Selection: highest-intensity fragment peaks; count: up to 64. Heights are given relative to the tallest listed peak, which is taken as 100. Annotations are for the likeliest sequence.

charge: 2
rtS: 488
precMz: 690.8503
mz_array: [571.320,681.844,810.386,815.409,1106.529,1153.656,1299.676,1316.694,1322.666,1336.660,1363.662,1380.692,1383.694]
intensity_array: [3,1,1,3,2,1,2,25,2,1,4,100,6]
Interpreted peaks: precursor = 1380.69, b5 = 571.32, b7 = 815.41, b10 = 1106.53, precursor-H2O++ = 681.84, y7 = 810.39
Leading candidate: RAEITPM[+15.9949]YGAQK - highly likely
Modified residues: oxidation on M7; Molecular formula: C59H97N17O19S; Precursor error: -0.5 ppm; Share of listed intensity explained: 73%; Bond coverage: 3 of 11; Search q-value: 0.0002; From protein: Growth hormone-inducible transmembrane protein (Ghitm, Q91VC9); Species: Mus musculus; Precursor neutral mass: 1379.686 Da; Residues whose order the peaks leave open: R1-T5, P6-M7, Y8-A10, Q11-K12

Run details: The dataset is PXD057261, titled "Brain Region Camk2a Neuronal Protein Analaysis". Species of origin: Mus musculus. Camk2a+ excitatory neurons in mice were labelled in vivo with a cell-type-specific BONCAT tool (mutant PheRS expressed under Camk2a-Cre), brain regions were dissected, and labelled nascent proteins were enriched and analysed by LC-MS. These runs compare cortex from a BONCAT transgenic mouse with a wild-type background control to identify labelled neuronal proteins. Conditions of this sample: extract: BONCAT-labelled protein enrichment (DBCO beads). Protease for the digest: trypsin. The experiment used timsTOF Pro as its mass spectrometer.